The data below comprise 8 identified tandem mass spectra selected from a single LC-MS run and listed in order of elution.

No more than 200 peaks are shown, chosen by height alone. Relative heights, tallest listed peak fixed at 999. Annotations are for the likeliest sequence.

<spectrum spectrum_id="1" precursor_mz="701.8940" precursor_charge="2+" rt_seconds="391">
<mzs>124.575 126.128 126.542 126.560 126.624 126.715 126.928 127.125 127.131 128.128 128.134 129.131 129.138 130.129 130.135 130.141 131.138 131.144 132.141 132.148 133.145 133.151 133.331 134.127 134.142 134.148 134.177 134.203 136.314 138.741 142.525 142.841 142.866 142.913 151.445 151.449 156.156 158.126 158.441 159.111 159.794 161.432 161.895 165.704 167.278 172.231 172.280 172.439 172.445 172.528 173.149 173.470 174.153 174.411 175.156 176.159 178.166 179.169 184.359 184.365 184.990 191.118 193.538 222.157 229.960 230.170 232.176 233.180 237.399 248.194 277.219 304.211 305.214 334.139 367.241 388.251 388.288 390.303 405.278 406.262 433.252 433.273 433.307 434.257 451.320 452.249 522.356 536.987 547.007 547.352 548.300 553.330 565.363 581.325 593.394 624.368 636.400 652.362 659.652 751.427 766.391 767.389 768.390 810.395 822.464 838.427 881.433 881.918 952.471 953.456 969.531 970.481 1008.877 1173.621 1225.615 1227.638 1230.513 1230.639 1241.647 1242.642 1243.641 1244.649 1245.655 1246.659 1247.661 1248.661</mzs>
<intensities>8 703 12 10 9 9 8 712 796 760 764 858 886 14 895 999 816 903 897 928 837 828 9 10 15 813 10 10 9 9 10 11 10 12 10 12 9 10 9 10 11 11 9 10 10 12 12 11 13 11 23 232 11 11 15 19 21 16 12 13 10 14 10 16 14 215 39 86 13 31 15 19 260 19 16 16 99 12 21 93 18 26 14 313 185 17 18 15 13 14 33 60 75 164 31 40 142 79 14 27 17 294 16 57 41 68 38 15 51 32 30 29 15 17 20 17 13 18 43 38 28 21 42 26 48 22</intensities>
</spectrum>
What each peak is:
- 451.32: y(1)
- 565.36: y(2)
- 636.40: y(3)
- 751.43: y(4)
- 822.46: y(5)
- 969.53: y(6)
- 434.26: b(1)
- 581.33: b(2)
- 652.36: b(3)
- 767.39: b(4)
- 838.43: b(5)
- 952.47: b(6)
- 433.31: y(1)-H2O
- 547.35: y(2)-H2O
- 406.26: a(1)
- 553.33: a(2)
- 624.37: a(3)
- 305.21: intact tag
- 768.39: b(4) M+1
Leading candidate: [+304.2054]-EFADANK[+304.2054]
Reliability: high, 90%
Lower-ranked matches: none

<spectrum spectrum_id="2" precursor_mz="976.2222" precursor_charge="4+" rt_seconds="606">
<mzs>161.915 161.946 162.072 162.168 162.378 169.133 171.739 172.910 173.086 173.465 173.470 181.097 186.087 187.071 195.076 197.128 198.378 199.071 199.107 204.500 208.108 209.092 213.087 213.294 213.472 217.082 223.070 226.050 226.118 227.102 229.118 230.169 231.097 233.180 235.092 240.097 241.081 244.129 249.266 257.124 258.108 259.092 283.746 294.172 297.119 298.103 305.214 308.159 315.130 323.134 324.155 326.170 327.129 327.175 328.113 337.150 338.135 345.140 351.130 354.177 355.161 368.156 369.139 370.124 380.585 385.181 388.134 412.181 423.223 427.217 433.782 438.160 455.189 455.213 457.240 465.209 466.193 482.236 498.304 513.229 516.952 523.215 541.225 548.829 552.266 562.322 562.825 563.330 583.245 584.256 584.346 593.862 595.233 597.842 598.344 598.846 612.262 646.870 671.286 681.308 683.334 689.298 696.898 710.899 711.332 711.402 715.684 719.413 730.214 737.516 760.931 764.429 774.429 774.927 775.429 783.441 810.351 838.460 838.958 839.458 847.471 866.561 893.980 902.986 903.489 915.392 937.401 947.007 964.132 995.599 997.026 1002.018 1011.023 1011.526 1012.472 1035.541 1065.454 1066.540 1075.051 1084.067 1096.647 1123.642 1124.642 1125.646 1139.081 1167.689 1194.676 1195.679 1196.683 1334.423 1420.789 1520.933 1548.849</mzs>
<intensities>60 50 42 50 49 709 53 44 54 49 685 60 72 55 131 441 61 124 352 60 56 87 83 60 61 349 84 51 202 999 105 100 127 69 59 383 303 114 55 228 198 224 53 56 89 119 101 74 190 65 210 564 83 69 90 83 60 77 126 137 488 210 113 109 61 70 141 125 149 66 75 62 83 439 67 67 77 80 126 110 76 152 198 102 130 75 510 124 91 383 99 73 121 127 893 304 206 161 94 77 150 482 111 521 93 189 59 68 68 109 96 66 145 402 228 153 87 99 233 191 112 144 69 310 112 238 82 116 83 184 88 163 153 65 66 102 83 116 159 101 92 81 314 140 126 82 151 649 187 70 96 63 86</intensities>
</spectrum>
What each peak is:
- 235.09: y(2)
- 689.30: y(6)
- 915.39: y(8)
- 737.52: b(1)
- 866.56: b(2)
- 433.78: b(2)++
- 995.60: b(3)
- 498.30: b(3)++
- 1124.64: b(4)
- 562.83: b(4)++
- 1195.68: b(5)
- 598.34: b(5)++
- 646.87: b(6)++
- 1420.79: b(7)
- 710.90: b(7)++
- 1548.85: b(8)
- 774.93: b(8)++
- 838.96: b(9)++
- 902.99: b(10)++
- 1011.02: b(12)++
- 1075.05: b(13)++
- 1139.08: b(14)++
- 217.08: y(2)-H2O
- 671.29: y(6)-H2O
- 893.98: b(10)-H2O++
- 1002.02: b(12)-H2O++
- 1066.54: b(13)-NH3++
- 1096.65: a(4)
- 1167.69: a(5)
- 240.10: GEA-H2O internal
- 258.11: GEA internal
- 297.12: EQG-H2O internal
- 308.16: VPE-H2O internal
- 315.13: EQG internal
- 324.16: PEP internal
- 326.17: VPE internal
- 327.13: QSE-H2O internal
- 337.15: QPE-H2O internal
- 345.14: QSE internal
- 354.18: PQQ internal
- 355.16: QPE internal
- 370.12: EEE-H2O internal
- 385.18: QQQ internal
- 388.13: EEE internal
- 412.18: PEQG internal
- 423.22: VPEP internal
- 455.21: EPVE internal
- 482.24: PQQQ internal
- 541.23: PEQGE internal
- 552.27: PEPVE internal
- 584.26: PVEEE internal
- 612.26: PEQGEA internal
- 681.31: PEPVEE internal
- 305.21: intact tag
- 327.18: VPE internal M+1
- 563.33: b(4)++ M+1
- 598.85: b(5)++ M+1
- 711.40: b(7)++ M+1
- 775.43: b(8)++ M+1
- 839.46: b(9)++ M+1
- 903.49: b(10)++ M+1
- 1011.53: b(12)++ M+1
- 1125.65: b(4) M+1
- 1196.68: b(5) M+1
Leading candidate: [+304.2054]-K[+304.2054]EEEAPQQQQSEQQPEQGEAVPEPVEEES
Reliability: very high, 99%
Lower-ranked matches: none

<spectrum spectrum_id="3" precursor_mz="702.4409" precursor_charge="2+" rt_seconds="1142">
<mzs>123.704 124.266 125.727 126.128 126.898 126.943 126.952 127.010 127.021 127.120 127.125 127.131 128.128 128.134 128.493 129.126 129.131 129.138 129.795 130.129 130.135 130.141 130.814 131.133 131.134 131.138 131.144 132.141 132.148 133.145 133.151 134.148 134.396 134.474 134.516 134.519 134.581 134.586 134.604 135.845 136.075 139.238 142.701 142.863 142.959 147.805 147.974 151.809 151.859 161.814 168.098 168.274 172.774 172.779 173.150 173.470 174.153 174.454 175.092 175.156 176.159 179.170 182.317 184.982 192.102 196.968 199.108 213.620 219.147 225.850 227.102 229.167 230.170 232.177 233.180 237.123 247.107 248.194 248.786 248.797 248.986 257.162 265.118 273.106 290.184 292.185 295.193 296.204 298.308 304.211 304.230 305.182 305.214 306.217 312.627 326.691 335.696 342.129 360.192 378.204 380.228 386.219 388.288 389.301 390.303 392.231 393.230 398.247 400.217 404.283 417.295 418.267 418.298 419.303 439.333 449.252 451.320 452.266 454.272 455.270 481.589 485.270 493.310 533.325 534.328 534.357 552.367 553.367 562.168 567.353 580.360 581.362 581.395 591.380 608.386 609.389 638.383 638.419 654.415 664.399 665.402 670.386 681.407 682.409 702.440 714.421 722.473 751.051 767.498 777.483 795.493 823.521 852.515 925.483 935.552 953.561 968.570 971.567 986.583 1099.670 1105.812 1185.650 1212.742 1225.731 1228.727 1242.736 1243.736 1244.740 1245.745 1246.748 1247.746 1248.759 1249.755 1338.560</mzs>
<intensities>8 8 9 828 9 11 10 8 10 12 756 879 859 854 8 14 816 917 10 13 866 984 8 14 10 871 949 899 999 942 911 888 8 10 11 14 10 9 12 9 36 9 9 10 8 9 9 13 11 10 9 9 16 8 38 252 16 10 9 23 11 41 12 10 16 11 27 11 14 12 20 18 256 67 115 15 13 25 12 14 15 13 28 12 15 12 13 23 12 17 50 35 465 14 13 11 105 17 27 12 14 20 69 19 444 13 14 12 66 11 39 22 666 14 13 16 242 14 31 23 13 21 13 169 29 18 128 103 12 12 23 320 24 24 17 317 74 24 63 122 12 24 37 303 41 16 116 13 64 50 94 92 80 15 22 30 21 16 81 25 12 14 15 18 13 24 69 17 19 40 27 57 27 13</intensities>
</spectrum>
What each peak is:
- 451.32: y(1)
- 552.37: y(2)
- 609.39: y(3)
- 722.47: y(4)
- 823.52: y(5)
- 986.58: y(6)
- 418.30: b(1)
- 581.36: b(2)
- 682.41: b(3)
- 795.49: b(4)
- 852.52: b(5)
- 953.56: b(6)
- 534.36: y(2)-H2O
- 591.38: y(3)-H2O
- 968.57: y(6)-H2O
- 664.40: b(3)-H2O
- 777.48: b(4)-H2O
- 935.55: b(6)-H2O
- 390.30: a(1)
- 654.42: a(3)
- 767.50: a(4)
- 702.44: parent++
- 360.19: YTL-H2O internal
- 378.20: YTL internal
- 136.08: immonium Y
- 305.21: intact tag
- 306.22: intact tag M+1
- 419.30: b(1) M+1
- 665.40: b(3)-H2O M+1
Leading candidate: [+304.2054]-LYTLGTK[+304.2054]
Reliability: very high, 99%
Lower-ranked matches: none

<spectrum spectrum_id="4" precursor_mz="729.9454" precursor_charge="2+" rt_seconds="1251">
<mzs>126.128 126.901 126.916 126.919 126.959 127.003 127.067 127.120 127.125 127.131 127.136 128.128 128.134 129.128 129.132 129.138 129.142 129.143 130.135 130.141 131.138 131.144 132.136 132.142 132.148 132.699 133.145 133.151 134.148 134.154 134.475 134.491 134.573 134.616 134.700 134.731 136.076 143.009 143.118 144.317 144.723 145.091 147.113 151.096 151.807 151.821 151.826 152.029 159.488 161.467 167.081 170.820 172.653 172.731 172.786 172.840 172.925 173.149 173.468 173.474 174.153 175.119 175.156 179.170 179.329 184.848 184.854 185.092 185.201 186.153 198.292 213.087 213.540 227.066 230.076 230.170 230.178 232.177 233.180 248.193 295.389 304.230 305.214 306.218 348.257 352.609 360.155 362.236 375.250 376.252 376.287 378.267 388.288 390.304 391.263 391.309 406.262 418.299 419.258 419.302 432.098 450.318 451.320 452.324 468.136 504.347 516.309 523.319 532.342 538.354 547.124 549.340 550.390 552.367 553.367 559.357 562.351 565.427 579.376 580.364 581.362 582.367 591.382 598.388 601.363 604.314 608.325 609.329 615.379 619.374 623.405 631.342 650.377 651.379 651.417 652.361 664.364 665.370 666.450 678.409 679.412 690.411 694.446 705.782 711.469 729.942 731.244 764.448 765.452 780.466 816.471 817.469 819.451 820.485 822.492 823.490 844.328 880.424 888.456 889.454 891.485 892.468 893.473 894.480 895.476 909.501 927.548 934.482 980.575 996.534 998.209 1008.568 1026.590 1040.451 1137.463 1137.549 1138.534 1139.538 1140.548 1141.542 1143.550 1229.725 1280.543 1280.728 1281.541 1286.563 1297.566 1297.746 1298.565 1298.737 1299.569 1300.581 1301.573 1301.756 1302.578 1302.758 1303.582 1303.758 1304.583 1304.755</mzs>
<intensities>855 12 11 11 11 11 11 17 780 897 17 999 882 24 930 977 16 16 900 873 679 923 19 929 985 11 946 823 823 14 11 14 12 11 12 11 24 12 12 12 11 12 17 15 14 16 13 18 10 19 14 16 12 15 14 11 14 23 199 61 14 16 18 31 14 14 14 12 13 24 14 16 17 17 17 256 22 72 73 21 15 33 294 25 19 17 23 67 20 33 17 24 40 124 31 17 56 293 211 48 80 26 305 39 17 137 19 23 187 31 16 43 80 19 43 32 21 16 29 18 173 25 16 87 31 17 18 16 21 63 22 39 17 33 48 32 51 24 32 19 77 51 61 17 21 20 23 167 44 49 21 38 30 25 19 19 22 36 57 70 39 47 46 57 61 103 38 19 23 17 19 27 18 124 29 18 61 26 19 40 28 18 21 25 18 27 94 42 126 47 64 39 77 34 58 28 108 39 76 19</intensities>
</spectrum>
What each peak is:
- 451.32: y(1)
- 550.39: y(2)
- 927.55: y(5)
- 362.24: b(1)
- 419.26: b(2)
- 532.34: b(3)
- 679.41: b(4)
- 780.47: b(5)
- 909.50: b(6)
- 1008.57: b(7)
- 891.49: b(6)-H2O
- 391.26: a(2)
- 504.35: a(3)
- 651.42: a(4)
- 980.58: a(7)
- 729.94: parent++
- 305.21: intact tag
- 306.22: intact tag M+1
- 452.32: y(1) M+1
Leading candidate: [+304.2054]-GGIFTEVK[+304.2054]
Reliability: high, 90%
Lower-ranked matches: none

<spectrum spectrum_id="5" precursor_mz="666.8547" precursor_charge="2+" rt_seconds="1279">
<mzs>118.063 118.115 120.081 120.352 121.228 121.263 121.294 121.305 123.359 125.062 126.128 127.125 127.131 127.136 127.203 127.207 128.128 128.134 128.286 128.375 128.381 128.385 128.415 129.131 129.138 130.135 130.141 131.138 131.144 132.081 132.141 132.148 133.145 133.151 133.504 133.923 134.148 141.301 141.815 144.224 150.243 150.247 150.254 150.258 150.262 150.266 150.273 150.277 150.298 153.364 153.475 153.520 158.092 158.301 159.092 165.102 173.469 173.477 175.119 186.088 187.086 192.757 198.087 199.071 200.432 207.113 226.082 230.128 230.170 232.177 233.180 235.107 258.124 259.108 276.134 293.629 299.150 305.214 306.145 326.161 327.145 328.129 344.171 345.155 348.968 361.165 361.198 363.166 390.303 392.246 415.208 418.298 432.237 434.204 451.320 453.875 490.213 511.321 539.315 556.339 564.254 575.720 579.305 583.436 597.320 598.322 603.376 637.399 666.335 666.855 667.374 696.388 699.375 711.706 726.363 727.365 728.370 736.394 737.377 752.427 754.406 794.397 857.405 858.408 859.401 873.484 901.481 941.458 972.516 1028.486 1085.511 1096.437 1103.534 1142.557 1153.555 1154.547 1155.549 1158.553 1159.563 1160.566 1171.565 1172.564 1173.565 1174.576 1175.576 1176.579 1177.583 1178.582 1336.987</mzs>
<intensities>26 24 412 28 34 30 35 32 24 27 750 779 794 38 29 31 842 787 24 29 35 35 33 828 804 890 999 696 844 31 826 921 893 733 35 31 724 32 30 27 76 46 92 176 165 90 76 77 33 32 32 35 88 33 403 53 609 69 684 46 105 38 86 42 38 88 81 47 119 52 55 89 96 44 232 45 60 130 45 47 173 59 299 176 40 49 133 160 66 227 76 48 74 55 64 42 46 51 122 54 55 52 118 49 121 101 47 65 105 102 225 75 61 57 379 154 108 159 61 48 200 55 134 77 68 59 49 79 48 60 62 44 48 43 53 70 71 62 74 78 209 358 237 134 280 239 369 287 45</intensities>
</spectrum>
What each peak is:
- 175.12: y(1)
- 361.20: y(2)
- 432.24: y(3)
- 579.31: y(4)
- 794.40: y(6)
- 941.46: y(7)
- 392.25: b(1)
- 539.32: b(2)
- 754.41: b(4)
- 901.48: b(5)
- 972.52: b(6)
- 158.09: y(1)-NH3
- 344.17: y(2)-NH3
- 415.21: y(3)-NH3
- 736.39: b(4)-H2O
- 737.38: b(4)-NH3
- 511.32: a(2)
- 873.48: a(5)
- 666.86: parent++
- 159.09: immonium W
- 305.21: intact tag
- 118.12: reporter ion
Leading candidate: [+304.2054]-SFQSFAWR
Reliability: very high, 99%
Lower-ranked matches: none

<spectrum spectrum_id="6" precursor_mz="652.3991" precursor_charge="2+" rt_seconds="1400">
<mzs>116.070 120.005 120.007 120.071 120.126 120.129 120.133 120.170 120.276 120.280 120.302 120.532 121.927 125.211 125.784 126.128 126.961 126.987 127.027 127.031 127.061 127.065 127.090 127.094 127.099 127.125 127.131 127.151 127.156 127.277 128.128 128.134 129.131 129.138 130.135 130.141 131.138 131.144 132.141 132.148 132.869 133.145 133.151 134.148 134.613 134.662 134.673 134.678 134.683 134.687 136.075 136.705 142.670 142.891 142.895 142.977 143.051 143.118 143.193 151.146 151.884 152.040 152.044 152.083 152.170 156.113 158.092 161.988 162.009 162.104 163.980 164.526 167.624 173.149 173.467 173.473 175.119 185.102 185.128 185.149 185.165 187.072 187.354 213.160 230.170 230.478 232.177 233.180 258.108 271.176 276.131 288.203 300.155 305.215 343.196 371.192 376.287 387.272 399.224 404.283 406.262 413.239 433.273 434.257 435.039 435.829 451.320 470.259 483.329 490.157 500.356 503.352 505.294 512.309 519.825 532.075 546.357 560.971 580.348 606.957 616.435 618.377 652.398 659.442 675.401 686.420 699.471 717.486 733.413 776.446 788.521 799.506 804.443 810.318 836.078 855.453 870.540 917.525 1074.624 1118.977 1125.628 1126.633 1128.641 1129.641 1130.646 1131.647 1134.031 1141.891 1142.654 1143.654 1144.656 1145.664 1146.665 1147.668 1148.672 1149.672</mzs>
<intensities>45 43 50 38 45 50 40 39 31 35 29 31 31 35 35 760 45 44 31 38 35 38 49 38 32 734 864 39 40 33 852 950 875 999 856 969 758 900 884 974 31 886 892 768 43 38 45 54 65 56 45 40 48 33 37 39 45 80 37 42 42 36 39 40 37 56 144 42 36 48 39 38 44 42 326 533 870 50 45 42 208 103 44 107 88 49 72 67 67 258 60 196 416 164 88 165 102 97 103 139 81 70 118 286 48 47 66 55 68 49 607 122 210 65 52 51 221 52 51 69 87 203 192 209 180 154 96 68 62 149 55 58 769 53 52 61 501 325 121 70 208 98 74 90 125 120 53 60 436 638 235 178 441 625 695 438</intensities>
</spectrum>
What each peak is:
- 175.12: y(1)
- 288.20: y(2)
- 387.27: y(3)
- 500.36: y(4)
- 686.42: y(6)
- 799.51: y(7)
- 870.54: y(8)
- 434.26: b(1)
- 505.29: b(2)
- 618.38: b(3)
- 675.40: b(4)
- 804.44: b(5)
- 917.53: b(6)
- 158.09: y(1)-NH3
- 271.18: y(2)-NH3
- 483.33: y(4)-NH3
- 406.26: a(1)
- 776.45: a(5)
- 652.40: parent++
- 300.16: LGE internal
- 371.19: ALGE internal
- 399.22: GELV internal
- 413.24: LGEL internal
- 305.22: intact tag
Leading candidate: [+304.2054]-EALGELVIR
Reliability: very high, 99%
Lower-ranked matches: none

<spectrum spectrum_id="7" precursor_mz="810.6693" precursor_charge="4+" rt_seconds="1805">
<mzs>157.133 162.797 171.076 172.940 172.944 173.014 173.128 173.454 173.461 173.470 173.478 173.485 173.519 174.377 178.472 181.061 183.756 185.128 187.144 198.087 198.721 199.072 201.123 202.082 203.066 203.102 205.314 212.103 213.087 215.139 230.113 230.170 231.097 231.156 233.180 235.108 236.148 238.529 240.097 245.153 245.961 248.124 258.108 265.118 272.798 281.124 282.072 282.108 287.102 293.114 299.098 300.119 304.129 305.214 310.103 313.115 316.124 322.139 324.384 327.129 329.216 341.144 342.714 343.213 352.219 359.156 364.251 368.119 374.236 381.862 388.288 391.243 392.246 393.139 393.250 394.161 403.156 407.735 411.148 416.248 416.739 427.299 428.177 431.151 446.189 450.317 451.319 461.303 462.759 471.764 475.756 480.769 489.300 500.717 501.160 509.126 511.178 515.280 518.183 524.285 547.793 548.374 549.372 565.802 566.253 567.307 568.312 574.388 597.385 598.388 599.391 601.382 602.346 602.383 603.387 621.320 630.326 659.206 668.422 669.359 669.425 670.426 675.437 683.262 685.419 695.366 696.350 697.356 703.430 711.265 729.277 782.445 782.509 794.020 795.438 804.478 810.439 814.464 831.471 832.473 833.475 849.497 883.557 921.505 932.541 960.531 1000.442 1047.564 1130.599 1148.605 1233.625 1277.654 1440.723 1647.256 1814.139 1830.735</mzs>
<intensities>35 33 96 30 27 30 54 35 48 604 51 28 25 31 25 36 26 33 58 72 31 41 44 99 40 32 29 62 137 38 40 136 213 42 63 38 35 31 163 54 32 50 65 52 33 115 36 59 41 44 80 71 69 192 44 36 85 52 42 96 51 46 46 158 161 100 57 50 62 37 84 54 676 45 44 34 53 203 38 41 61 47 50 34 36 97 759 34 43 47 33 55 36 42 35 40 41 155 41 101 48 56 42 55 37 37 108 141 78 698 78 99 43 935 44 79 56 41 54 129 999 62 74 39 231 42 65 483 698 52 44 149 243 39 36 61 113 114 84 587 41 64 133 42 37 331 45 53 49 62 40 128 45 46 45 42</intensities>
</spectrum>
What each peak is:
- 451.32: y(1)
- 598.39: y(2)
- 669.43: y(3)
- 782.51: y(4)
- 883.56: y(5)
- 392.25: b(1)
- 489.30: b(2)
- 602.38: b(3)
- 703.43: b(4)
- 832.47: b(5)
- 960.53: b(6)
- 1047.56: b(7)
- 1148.61: b(8)
- 1277.65: b(9)
- 1440.72: b(10)
- 685.42: b(4)-H2O
- 814.46: b(5)-H2O
- 1130.60: b(8)-H2O
- 364.25: a(1)
- 461.30: a(2)
- 574.39: a(3)
- 675.44: a(4)
- 804.48: a(5)
- 932.54: a(6)
- 157.13: IA-CO internal
- 173.13: SI-CO internal
- 185.13: IA internal
- 187.14: LT-CO internal
- 201.12: SI internal
- 202.08: SN internal
- 203.07: SD internal
- 203.10: TE-CO internal
- 212.10: QT-H2O internal
- 213.09: TE-H2O internal
- 215.14: LT internal
- 230.11: QT internal
- 231.10: TE internal
- 235.11: YA internal
- 240.10: EQ-H2O internal
- 258.11: EQ internal
- 265.12: EY-CO internal
- 293.11: EY internal
- 304.13: YAS-H2O internal
- 316.12: SNN internal
- 322.14: YAS internal
- 341.14: TEQ-H2O internal
- 359.16: TEQ internal
- 394.16: TEY internal
- 403.16: SNNS internal
- 431.15: NNSD internal
- 446.19: TEQS internal
- 305.21: intact tag
- 393.25: b(1) M+1
- 599.39: y(2) M+1
- 603.39: b(3) M+1
- 670.43: y(3) M+1
- 833.48: b(5) M+1
Leading candidate: [+304.2054]-SPLTEQSTEYASISNNSDQTIAFK[+304.2054]
Reliability: very high, 99%
Lower-ranked matches: none

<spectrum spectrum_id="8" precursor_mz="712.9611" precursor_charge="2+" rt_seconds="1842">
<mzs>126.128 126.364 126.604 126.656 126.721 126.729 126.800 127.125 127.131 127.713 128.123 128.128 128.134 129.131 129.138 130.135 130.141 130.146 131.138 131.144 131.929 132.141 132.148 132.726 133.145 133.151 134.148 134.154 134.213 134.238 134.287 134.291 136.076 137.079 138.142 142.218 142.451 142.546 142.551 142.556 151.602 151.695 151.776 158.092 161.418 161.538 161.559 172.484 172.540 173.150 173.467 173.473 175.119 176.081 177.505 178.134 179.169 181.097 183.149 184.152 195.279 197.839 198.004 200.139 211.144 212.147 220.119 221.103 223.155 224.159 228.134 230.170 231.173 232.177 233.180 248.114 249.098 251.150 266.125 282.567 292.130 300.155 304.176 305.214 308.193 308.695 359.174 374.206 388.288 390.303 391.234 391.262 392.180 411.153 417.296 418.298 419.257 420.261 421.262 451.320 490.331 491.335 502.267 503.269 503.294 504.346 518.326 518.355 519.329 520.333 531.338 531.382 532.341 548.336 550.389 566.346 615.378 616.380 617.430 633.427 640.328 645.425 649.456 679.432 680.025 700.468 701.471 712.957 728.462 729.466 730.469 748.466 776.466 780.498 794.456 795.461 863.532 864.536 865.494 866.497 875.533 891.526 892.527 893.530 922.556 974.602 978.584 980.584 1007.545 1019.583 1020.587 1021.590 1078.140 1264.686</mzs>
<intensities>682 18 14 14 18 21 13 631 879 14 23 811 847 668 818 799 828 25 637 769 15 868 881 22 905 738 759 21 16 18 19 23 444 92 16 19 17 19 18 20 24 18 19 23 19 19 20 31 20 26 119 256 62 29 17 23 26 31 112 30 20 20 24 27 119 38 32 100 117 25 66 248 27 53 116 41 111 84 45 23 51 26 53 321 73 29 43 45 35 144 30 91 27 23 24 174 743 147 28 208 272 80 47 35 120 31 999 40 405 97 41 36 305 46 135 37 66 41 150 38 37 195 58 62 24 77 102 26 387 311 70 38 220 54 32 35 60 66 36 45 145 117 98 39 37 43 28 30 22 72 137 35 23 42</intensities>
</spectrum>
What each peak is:
- 451.32: y(1)
- 550.39: y(2)
- 649.46: y(3)
- 780.50: y(4)
- 418.30: b(1)
- 532.34: b(2)
- 645.43: b(3)
- 776.47: b(4)
- 875.53: b(5)
- 974.60: b(6)
- 390.30: a(1)
- 504.35: a(2)
- 617.43: a(3)
- 748.47: a(4)
- 712.96: parent++
- 305.21: intact tag
Leading candidate: [+304.2054]-LNIMVVK[+304.2054]
Reliability: high, 90%
Lower-ranked matches: none

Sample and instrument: Source organism: Saccharomyces cerevisiae. The study presents a quality control platform for isobaric-tag (TMTpro) quantification built on a Triple Knock-Out yeast digest standard, in which knockout channels reveal ratio compression from ion interference. Labelled standard digests are acquired with different acquisition methods to compare interference and instrument performance. The peptides result from digestion with trypsin. The spectra were recorded with HCD fragmentation.